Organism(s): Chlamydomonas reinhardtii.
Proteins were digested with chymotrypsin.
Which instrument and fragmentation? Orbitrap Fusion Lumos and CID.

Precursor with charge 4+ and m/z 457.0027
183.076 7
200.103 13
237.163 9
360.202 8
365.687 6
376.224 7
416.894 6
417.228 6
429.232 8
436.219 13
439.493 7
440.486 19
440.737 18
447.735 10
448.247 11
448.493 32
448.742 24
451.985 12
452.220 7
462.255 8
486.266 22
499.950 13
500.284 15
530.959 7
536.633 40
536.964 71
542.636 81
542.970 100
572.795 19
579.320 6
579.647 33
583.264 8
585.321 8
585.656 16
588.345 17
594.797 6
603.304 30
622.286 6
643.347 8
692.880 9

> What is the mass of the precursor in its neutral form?
First m/z − 1.00728, then × 4: 1823.982 Da.

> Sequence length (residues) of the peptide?
It contains 17 residues.

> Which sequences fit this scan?
AQQIVAKDPNTADGRKL [near certain]

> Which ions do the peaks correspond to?
542.970: y15^3+i, 542.636: y15^3, 486.266: y9^2, 588.345: y5, 585.656: y16^3+i, 500.284: y14^3+i, 200.103: b2, 499.950: y14^3, 237.163: y4^2, 692.880: y13^2, 462.255: y13^3, 585.321: y16^3, 643.347: y12^2, 429.232: y12^3, 183.076: b2-17